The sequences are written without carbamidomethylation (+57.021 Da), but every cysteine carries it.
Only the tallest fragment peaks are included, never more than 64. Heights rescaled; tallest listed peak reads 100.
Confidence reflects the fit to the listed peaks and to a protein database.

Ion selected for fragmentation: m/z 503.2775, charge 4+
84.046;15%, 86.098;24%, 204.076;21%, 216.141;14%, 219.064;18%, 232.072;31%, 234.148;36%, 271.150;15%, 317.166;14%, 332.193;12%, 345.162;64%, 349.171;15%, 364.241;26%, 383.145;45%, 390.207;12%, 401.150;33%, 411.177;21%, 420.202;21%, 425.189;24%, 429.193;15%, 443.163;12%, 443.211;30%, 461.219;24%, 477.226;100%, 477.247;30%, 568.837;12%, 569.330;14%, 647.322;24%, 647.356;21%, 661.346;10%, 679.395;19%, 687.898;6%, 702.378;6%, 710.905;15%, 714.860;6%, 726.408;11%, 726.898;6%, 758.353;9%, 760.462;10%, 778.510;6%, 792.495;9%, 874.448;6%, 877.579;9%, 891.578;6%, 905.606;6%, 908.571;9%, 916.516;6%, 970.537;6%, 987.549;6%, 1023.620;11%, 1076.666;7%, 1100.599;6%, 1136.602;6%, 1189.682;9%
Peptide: CAILTTLIHLVQGLGADSK
Match probability: 99%
Molecular formula: C88H152N24O27S; Theoretical neutral mass: 2009.0979 Da; Explained intensity: 42%; Cleavages seen: 10 of 18; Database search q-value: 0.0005; Protein: Importin-11 (IPO11, Q9UI26); Residues: 621-639; Protein's organism: Homo sapiens
Fragment assignments: 86.098 imm(L/I), 204.076 a2, 232.072 b2, 234.148 y2, 317.166 a3, 345.162 b3, 349.171 y3, 420.202 y4, 477.226 y5, 568.837 b10^2+, 702.378 b13-17^2+, 710.905 b13^2+, 726.408 y14^2+, 758.353 y8-17, 874.448 y9, 970.537 y10-17, 987.549 y10

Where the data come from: Taxonomy: Homo sapiens. Deep proteome profiling of a human induced pluripotent stem cell line by single-shot LC-MS/MS on a two-meter monolithic silica C18 capillary column without prefractionation. there are no experimental groups. Conditions of this sample: strain: 414C2 induced pluripotent stem cell line; material: cells. The sample was digested using trypsin. MS instrument: TripleTOF 5600.